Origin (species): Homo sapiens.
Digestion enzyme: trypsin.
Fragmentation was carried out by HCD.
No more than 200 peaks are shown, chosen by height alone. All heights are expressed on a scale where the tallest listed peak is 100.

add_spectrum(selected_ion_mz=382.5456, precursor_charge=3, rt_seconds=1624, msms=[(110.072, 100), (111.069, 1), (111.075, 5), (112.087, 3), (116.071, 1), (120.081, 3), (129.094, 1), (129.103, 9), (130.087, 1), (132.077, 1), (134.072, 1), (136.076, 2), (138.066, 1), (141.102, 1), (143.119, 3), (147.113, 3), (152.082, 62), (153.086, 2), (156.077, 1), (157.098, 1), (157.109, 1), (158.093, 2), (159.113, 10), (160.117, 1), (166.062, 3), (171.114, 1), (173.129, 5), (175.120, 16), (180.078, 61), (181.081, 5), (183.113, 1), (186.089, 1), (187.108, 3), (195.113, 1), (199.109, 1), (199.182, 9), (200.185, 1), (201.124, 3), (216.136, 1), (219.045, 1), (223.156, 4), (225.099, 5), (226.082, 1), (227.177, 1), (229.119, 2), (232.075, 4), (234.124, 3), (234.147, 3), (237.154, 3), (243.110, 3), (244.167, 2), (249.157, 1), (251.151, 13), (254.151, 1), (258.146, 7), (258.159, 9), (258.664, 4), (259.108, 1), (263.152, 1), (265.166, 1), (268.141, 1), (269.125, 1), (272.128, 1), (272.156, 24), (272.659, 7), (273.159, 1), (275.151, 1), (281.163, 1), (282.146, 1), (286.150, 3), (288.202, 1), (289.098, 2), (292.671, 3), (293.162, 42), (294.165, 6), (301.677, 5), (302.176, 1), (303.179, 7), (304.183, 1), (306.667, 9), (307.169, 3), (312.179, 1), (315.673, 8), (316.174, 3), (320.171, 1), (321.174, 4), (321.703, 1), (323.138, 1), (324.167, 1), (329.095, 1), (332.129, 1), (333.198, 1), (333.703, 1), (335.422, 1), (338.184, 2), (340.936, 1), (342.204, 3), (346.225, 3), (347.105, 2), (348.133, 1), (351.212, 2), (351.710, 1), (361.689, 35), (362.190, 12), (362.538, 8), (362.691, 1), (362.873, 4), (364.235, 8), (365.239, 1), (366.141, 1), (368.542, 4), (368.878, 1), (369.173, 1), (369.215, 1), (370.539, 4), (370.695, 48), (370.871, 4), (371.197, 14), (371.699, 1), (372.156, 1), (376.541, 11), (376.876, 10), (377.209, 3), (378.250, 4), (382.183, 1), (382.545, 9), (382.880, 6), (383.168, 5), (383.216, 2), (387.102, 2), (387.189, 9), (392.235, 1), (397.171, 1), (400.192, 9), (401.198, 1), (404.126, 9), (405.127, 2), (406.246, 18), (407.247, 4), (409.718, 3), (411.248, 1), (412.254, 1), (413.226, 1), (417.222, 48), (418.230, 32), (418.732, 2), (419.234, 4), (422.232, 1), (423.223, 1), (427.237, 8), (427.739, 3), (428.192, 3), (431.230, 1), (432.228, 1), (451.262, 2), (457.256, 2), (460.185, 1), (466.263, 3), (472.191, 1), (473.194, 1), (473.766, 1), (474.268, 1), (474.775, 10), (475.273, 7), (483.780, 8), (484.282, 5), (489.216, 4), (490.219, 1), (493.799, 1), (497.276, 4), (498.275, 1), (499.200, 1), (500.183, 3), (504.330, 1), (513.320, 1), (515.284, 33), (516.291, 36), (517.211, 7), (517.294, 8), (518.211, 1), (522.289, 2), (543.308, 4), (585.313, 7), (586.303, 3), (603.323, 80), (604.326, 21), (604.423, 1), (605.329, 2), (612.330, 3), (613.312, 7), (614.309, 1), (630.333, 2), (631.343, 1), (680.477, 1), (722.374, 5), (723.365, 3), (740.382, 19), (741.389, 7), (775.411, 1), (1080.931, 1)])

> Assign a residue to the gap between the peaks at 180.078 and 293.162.
Observed 113.084, residue mass 113.084, matched to leucine or isoleucine (L/I).

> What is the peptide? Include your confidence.
(ac)-HLLHSVNQR (very high, 99%)

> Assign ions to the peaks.
y1 175.120
y2 303.179
y3 417.222
y4 516.291
y5 603.323
y6 740.382
y6 2+ 370.695
y7 2+ 427.237
y8 2+ 483.780
b1 180.078
b2 293.162
b3 406.246
b4 543.308
b4 2+ 272.156
b5 630.333
b5 2+ 315.673
b7 2+ 422.232
y1-H2O 157.109
y1-NH3 158.093
y2-NH3 286.150
y3-NH3 400.192
y5-H2O 585.313
y5-NH3 586.303
y6-H2O 722.374
y6-H2O 2+ 361.689
y8-H2O 2+ 474.775
b2-H2O 275.151
b4-H2O 2+ 263.152
b5-H2O 612.330
b5-H2O 2+ 306.667
b7-H2O 2+ 413.226
a1 152.082
a2 265.166
a3 378.250
parent-H2O 3+ 376.541
parent 3+ 382.545
int(SV-CO) 159.113
int(SV) 187.108
int(LL-CO) 199.182
int(LH-CO) 223.156
int(HS) 225.099
int(LL) 227.177
int(NQ) 243.110
int(LH) 251.151
int(LHS-H2O) 320.171
int(HSV) 324.167
int(LHS) 338.184
int(LLH) 364.235
immonium H 110.072
immonium R-NH3 112.087
immonium H 13C 111.075
a1 13C 153.086
int(SV-CO) 13C 160.117
b1 13C 181.081
int(LL-CO) 13C 200.185
b4 2+ 13C 272.659
b4 2+ 13C2 273.159
b2 13C 294.165
y2 13C 304.183
b5-H2O 2+ 13C 307.169
b5 2+ 13C 316.174
y6-H2O 2+ 13C 362.190
y6-H2O 2+ 13C2 362.691
int(LLH) 13C 365.239
y6 2+ 13C 371.197
y6 2+ 13C2 371.699
parent-H2O 3+ 13C 376.876
parent-H2O 3+ 13C2 377.209
parent 3+ 13C 382.880
parent 3+ 13C2 383.216
y3-NH3 13C 401.198
b3 13C 407.247
y7 2+ 13C 427.739
y8-H2O 2+ 13C 475.273
y8 2+ 13C 484.282
y4 13C 517.294
y5 13C 604.326
y5 13C2 605.329
y6 13C 741.389